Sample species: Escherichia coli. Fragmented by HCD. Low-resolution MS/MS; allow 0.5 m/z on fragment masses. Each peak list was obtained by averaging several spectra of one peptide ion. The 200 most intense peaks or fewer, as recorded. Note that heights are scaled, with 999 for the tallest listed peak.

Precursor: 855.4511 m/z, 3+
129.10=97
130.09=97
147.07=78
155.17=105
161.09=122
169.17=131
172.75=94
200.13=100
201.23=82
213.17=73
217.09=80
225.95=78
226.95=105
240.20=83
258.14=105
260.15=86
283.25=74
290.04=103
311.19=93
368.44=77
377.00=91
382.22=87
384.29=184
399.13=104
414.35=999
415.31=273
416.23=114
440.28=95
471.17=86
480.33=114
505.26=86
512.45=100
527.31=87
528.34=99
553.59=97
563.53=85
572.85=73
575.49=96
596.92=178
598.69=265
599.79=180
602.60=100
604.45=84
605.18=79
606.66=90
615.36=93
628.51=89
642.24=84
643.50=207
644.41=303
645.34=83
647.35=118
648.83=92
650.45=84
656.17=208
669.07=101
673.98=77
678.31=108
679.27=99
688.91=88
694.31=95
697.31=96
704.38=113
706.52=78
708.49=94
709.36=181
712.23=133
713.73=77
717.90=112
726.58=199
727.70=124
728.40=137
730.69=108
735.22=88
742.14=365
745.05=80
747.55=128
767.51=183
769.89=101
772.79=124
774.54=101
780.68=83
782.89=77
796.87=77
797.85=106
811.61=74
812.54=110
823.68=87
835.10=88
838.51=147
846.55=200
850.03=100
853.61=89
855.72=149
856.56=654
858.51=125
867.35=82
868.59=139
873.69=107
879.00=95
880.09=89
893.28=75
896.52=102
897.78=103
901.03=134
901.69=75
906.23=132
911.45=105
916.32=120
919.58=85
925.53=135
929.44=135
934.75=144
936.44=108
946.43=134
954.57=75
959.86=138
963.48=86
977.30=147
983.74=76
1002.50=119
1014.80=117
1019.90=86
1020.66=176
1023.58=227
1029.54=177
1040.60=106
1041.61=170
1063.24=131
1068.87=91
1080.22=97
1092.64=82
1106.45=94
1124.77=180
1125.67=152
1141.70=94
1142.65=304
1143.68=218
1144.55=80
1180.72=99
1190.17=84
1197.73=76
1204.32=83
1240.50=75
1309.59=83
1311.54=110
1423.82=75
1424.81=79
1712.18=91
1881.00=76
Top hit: TSSMGDVLHTLPALTDAQQAIPGIK 90%
Mods: none
Molecular formula: C111H186N30O37S
Monoisotopic mass: 2563.3316 Da
Matched intensity: 21%
Species: Escherichia coli
Peak annotations:
y1	147.07
b3-H2O	258.14
y2	260.15
y4	414.35
y4 isotope	415.31
y5	527.31
b13++	656.17
b7	678.31
y7-H2O	708.49
y14++	712.23
y7	726.58
b16-H2O++	811.61
y9	925.53
y10-NH3	1023.58
b10	1029.54
y10	1040.60
y11	1141.70
b11	1142.65
b11 isotope	1143.68
b14	1423.82
b14 isotope	1424.81